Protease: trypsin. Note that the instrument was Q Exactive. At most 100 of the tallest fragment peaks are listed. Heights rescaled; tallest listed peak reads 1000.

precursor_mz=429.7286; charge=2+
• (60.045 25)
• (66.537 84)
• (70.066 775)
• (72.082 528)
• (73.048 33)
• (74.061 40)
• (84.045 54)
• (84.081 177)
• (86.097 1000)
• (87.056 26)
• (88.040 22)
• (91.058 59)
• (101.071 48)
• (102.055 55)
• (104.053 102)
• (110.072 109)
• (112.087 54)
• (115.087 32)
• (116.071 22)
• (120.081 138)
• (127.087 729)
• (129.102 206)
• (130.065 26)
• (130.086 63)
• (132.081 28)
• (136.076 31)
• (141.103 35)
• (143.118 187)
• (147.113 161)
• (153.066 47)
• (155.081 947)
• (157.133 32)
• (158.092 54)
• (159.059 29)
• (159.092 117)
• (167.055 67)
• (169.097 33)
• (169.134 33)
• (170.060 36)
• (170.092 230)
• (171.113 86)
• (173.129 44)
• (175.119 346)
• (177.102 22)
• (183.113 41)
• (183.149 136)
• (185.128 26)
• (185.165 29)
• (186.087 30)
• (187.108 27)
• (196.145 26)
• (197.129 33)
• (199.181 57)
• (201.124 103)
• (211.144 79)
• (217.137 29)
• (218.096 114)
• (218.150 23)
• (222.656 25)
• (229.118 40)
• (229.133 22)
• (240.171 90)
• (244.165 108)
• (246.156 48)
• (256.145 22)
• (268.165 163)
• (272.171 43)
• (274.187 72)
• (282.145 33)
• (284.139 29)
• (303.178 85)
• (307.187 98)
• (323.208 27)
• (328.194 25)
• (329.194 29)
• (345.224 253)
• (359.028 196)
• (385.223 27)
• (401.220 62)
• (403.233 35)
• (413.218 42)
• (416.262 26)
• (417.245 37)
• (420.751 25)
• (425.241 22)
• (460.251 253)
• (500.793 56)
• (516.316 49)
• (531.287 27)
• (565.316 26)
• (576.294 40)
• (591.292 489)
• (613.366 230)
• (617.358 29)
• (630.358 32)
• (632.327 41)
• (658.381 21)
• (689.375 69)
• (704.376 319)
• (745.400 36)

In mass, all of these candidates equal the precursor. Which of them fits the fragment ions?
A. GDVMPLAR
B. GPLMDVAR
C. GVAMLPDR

Pick B, GPLMDVAR. For the b and y ions, the match counts are 3 for A, 9 for B and 2 for C.

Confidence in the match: 99%
Annotation:
mz,ion
70.07,P immonium
72.08,V immonium
86.10,L/I immonium
88.04,D immonium
104.05,M immonium
112.09,R-NH3 immonium
127.09,a2
143.12,internal-VA-CO
155.08,b2
158.09,y1-NH3
171.11,internal-VA
175.12,y1
183.15,internal-PL-CO
211.14,internal-PL
240.17,a3
246.16,y2
268.17,b3
328.19,y3-NH3
345.22,y3
401.22,y7^2
460.25,y4
591.29,y5
704.38,y6